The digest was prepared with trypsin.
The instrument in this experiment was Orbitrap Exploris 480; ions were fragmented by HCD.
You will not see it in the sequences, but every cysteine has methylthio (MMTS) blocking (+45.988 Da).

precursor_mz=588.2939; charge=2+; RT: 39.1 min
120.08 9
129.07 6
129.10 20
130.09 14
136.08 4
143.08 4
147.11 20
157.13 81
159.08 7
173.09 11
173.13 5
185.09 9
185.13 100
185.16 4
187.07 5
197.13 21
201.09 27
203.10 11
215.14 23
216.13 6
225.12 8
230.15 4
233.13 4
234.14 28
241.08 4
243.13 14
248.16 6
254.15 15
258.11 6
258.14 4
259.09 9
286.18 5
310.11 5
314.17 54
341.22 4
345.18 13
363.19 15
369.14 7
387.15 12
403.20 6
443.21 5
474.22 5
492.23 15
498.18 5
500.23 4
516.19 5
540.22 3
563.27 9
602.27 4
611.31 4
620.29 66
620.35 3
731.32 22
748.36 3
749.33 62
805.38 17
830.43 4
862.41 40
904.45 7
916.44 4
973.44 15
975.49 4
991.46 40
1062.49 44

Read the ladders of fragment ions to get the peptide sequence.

At charge 2+, a precursor m/z of 588.2939 gives a neutral mass of 1174.573 Da.

y ladder (C-terminus first), start = water + proton (19.018):
y1 147.11: +128.09 = K
y2 234.14: +87.03 = S
y3 363.19: +129.05 = E
y4 492.23: +129.04 = E
y5 563.27: +71.04 = A
y6 620.29: +57.02 = G
y7 749.33: +129.04 = E
y8 862.41: +113.08 = L/I
y9 991.46: +129.05 = E
y10 1062.49: +71.03 = A
Gap between the last y ion and the whole peptide (MH+): 113.09 = L/I

With a proton (1.007) as the starting point, the b ladder from the N-terminus reads:
b2 185.13: +184.12 = a gap consistent with A + L/I
b3 314.17: +129.04 = E

Peptide match IAEIEGAEESK; calc. mass 1174.572 Da. The steps do not tell L from I, so the letters chosen there are not shown by the ladders.

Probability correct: 0.99
Peak annotations:
- internal GA, 129.07
- y1-H2O, 129.10
- y1-NH3, 130.09
- y1, 147.11
- a2, 157.13
- internal EG-CO, 159.08
- internal AE-CO, 173.09
- b2, 185.13
- internal EG, 187.07
- internal AE, 201.09
- internal EI-CO, 215.14
- y2-H2O, 216.13
- internal EI-H2O, 225.12
- y2, 234.14
- internal EE-H2O, 241.08
- internal EI, 243.13
- internal EGA, 258.11
- internal EE, 259.09
- a3, 286.18
- b3, 314.17
- y3-H2O, 345.18
- y3, 363.19
- internal EGAE, 387.15
- internal AEIE, 443.21
- y4-H2O, 474.22
- y4, 492.23
- y5, 563.27
- y6-H2O, 602.27
- y6, 620.29
- y7-H2O, 731.32
- y7, 749.33
- y8, 862.41
- y9-H2O, 973.44
- y9, 991.46
- y10, 1062.49